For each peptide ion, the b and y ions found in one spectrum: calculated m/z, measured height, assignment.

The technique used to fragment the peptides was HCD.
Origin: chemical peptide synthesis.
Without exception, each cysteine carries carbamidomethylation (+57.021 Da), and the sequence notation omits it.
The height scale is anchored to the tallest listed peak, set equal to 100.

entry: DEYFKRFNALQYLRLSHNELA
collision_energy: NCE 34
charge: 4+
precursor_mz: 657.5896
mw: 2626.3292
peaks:
203.139;44 <y2>
245.077;77 <b2>
408.140;17 <b3>
420.206;4 <b6²⁺>
615.653;8 <b14³⁺>
642.822;8 <b10²⁺>
653.348;10 <b15³⁺>
682.358;21 <b16³⁺>
691.717;4 <y17³⁺>
706.852;4 <b11²⁺>
728.045;100 <b17³⁺>
740.739;8 <y18³⁺>
764.418;2 <y13²⁺>
766.059;42 <b18³⁺>
788.383;2 <b12²⁺>
795.094;6 <y19³⁺>
809.073;33 <b19³⁺>
1023.034;12 <b16²⁺>
1091.563;10 <b17²⁺>

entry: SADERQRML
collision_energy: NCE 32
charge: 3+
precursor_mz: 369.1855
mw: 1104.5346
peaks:
132.102;8 <y1>
159.076;15 <b2>
263.142;3 <y2>
352.205;11 <y5²⁺>
416.727;100 <y6²⁺>
419.243;5 <y3>
474.240;52 <y7²⁺>
509.759;32 <y8²⁺>
547.302;15 <y4>

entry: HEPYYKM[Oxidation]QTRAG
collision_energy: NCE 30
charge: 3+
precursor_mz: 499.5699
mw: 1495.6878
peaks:
267.109;94 <b2>
303.178;4 <y3>
340.163;6 <y6²⁺>
404.225;19 <y4>
483.213;2 <b7²⁺>
485.742;8 <y8²⁺>
527.225;16 <b4>
532.284;29 <y5>
567.274;9 <y9²⁺>
615.800;100 <y10²⁺>
679.319;28 <y6>
680.322;15 <y11²⁺>
690.288;16 <b5>
807.414;8 <y7>
818.383;6 <b6>
970.477;7 <y8>
1133.541;2 <y9>

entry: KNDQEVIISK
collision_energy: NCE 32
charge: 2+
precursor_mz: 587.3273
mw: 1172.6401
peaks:
147.113;28 <y1>
234.145;100 <y2>
243.145;6 <b2>
308.140;1 <b5²⁺>
347.229;38 <y3>
357.674;6 <b6²⁺>
358.172;12 <b3>
414.217;2 <b7²⁺>
460.313;22 <y4>
486.231;4 <b4>
514.275;2 <b9²⁺>
559.381;10 <y5>
615.273;14 <b5>
688.424;9 <y6>
714.342;44 <b6>
816.483;12 <y7>
827.426;65 <b7>
931.509;23 <y8>
940.510;30 <b8>
1027.542;8 <b9>
1045.552;47 <y9>

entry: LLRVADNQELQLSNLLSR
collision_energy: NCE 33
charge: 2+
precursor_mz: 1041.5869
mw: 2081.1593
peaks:
175.119;10 <y1>
668.409;100 <b6>
1039.553;10 <b9>
1043.621;20 <y9>
1414.765;50 <y12>

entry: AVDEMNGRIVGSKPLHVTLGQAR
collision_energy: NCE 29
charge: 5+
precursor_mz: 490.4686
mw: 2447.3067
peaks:
171.113;26 <b2>
175.119;6 <y1>
246.156;2 <y2>
286.140;4 <b3>
374.215;4 <y3>
431.236;29 <y4>
441.251;24 <y8²⁺>
453.235;2 <b13³⁺>
455.265;4 <y13³⁺>
497.793;2 <y9²⁺>
544.320;30 <y5>
546.320;30 <y10²⁺>
578.016;3 <y16³⁺>
597.023;18 <y17³⁺>
610.367;3 <y11²⁺>
635.038;63 <y18³⁺>
645.368;64 <y6>
678.718;100 <y19³⁺>
682.394;26 <y13²⁺>
692.374;2 <b20³⁺>
721.732;17 <y20³⁺>
731.928;7 <y14²⁺>
744.436;30 <y7>
760.074;16 <y21³⁺>
881.495;12 <y8>
994.579;3 <y9>
1091.632;9 <y10>

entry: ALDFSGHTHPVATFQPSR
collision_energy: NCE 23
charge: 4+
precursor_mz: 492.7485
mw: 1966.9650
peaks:
175.119;5 <y1>
180.106;11 <y3²⁺>
185.128;7 <b2>
262.151;3 <y2>
300.155;2 <b3>
317.669;1 <y5²⁺>
359.204;100 <y3>
445.554;2 <b13³⁺>
483.725;2 <b9²⁺>
487.262;10 <y4>
501.772;3 <y9²⁺>
556.946;3 <y15³⁺>
581.786;5 <b11²⁺>
595.289;24 <y16³⁺>
617.304;14 <b12²⁺>
632.983;3 <y17³⁺>
634.331;2 <y5>
667.828;39 <b13²⁺>
735.378;1 <y6>
741.362;17 <b14²⁺>
761.381;2 <y14²⁺>
805.392;4 <b15²⁺>
806.416;5 <y7>
966.443;3 <b9>

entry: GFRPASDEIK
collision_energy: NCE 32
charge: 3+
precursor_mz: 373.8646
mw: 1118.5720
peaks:
147.113;88 <y1>
181.103;24 <b3²⁺>
205.097;9 <b2>
260.197;70 <y2>
265.148;5 <b5²⁺>
308.664;1 <b6²⁺>
361.198;100 <b3>
380.198;4 <y7²⁺>
389.239;14 <y3>
458.251;37 <b4>
487.241;2 <b9²⁺>
504.266;29 <y4>
529.288;32 <b5>
531.783;7 <y9²⁺>
591.298;33 <y5>
616.320;4 <b6>
662.336;11 <y6>
731.347;10 <b7>
759.388;7 <y7>
860.390;1 <b8>

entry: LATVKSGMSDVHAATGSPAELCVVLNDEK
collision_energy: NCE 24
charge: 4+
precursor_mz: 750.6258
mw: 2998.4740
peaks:
147.113;6 <y1>
276.155;3 <y2>
391.182;10 <y3>
488.742;13 <y8²⁺>
505.225;26 <y4>
545.284;10 <y9²⁺>
594.633;10 <b19³⁺>
618.309;42 <y5>
637.647;19 <y18³⁺>
675.342;16 <b21³⁺>
684.851;6 <b14²⁺>
693.850;6 <y12²⁺>
717.378;68 <y6>
728.686;3 <b22³⁺>
735.375;19 <b15²⁺>
761.708;3 <b23³⁺>
763.885;3 <b16²⁺>
807.401;58 <b17²⁺>
816.446;45 <y7>
891.446;39 <b19²⁺>
955.967;100 <y18²⁺>
976.477;48 <y8>
990.492;6 <b10>
1012.510;29 <b21²⁺>
1089.561;13 <y9>
1092.525;10 <b22²⁺>

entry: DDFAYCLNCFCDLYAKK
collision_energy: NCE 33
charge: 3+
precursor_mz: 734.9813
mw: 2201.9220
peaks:
147.113;47 <y1>
231.061;88 <b2>
275.208;39 <y2>
346.245;57 <y3>
378.130;100 <b3>
449.167;32 <b4>
509.308;38 <y4>
602.778;14 <y9²⁺>
622.392;28 <y5>
659.800;21 <y10²⁺>
716.342;31 <y11²⁺>
737.419;24 <y6>
796.357;76 <y12²⁺>
877.889;57 <y13²⁺>
897.450;47 <y7>
913.407;41 <y14²⁺>
986.941;6 <y15²⁺>
1044.518;48 <y8>
1204.549;41 <y9>
1318.592;53 <y10>
1431.676;31 <y11>
1591.707;6 <y12>

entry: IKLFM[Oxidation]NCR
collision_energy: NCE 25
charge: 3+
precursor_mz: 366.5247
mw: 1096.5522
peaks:
175.119;5 <y1>
242.186;7 <b2>
298.618;2 <y4²⁺>
335.150;12 <y2>
355.270;2 <b3>
372.152;7 <y5²⁺>
428.694;4 <y6²⁺>
449.193;30 <y3>
492.741;100 <y7²⁺>
502.339;2 <b4>
596.228;12 <y4>
743.296;19 <y5>
856.380;9 <y6>

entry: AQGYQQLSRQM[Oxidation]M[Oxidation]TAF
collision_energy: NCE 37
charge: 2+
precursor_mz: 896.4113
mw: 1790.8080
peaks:
166.086;12 <y1>
200.103;91 <b2>
237.123;7 <y2>
257.124;100 <b3>
420.188;19 <b4>
485.206;3 <y4>
548.246;7 <b5>
580.794;2 <b10²⁺>
654.312;2 <b11²⁺>
676.305;4 <b6>
789.389;5 <b7>
1003.434;8 <y8>
1032.522;11 <b9>
1160.581;7 <b10>
1307.616;2 <b11>
1372.635;2 <y11>

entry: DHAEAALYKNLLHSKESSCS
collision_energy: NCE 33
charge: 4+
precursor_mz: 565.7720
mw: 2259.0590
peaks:
106.050;45 <y1>
253.093;100 <b2>
266.081;25 <y2>
298.127;2 <b6²⁺>
324.130;21 <b3>
353.113;3 <y3>
453.173;15 <b4>
461.190;12 <y8²⁺>
492.925;6 <b13³⁺>
500.248;4 <b9²⁺>
518.252;4 <y13³⁺>
521.935;3 <b14³⁺>
524.210;28 <b5>
555.947;3 <y14³⁺>
557.270;17 <b10²⁺>
595.247;59 <b6>
603.305;4 <y16³⁺>
607.648;2 <b16³⁺>
613.812;15 <b11²⁺>
631.296;8 <y11²⁺>
636.659;7 <b17³⁺>
646.319;5 <y17³⁺>
665.669;16 <b18³⁺>
669.998;9 <y18³⁺>
670.354;15 <b12²⁺>
695.343;8 <y12²⁺>
697.282;6 <y6>
708.331;27 <b7>
719.013;5 <b19³⁺>
738.883;4 <b13²⁺>
776.875;12 <y13²⁺>
782.399;3 <b14²⁺>
784.314;16 <y7>
833.417;4 <y14²⁺>
868.935;2 <y15²⁺>
871.394;13 <b8>
904.454;3 <y16²⁺>
921.373;10 <y8>
999.489;3 <b9>